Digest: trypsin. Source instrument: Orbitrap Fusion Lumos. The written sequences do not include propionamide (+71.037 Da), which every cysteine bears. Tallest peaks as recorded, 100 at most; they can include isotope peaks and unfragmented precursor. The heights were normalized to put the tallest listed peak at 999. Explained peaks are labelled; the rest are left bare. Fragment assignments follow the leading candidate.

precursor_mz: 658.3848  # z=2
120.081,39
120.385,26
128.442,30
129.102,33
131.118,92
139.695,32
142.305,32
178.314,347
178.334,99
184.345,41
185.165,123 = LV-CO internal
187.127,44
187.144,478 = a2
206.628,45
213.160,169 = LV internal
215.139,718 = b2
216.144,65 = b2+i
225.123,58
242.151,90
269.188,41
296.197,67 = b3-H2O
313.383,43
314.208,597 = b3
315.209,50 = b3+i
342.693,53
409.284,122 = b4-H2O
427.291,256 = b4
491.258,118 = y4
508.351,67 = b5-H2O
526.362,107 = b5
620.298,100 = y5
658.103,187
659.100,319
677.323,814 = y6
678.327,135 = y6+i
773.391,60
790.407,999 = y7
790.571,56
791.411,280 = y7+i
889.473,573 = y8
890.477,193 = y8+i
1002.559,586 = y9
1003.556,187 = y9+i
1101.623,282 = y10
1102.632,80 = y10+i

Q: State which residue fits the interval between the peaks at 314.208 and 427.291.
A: Observed 113.083, residue mass 113.084, matched to leucine or isoleucine (L/I).

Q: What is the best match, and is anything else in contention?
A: {"TLVLVIGESTQR": "confident, 99%"}

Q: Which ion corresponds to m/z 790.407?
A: m/z 790.407 is assigned as y7, that is, the last 7 residues (IGESTQR), charge 1+.